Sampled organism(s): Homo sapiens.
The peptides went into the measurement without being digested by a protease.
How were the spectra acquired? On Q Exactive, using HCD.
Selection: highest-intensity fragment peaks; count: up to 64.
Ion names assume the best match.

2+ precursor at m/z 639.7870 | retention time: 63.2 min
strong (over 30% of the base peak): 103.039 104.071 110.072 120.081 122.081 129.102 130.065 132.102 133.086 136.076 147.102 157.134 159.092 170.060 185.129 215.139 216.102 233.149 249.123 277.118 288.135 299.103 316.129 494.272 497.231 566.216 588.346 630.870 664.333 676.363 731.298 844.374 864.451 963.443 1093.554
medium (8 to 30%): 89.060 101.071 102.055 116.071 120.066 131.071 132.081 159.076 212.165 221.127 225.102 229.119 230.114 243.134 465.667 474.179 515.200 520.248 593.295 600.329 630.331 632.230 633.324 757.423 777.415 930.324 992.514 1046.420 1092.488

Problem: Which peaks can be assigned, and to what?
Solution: {"120.066": "y(1) +T", "233.149": "y(2) +I", "963.443": "y(8)", "1092.488": "y(9) +E", "316.129": "b(2) +WE", "474.179": "b(7) 2+", "1046.420": "b(8) +V", "102.055": "y(1)-H2O", "215.139": "y(2)-H2O", "288.135": "a(2)", "110.072": "immonium H", "136.076": "immonium Y", "159.092": "immonium W"}

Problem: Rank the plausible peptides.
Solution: WEYDESHVIT [confident, 99%]

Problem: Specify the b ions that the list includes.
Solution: b2, b7 and b8.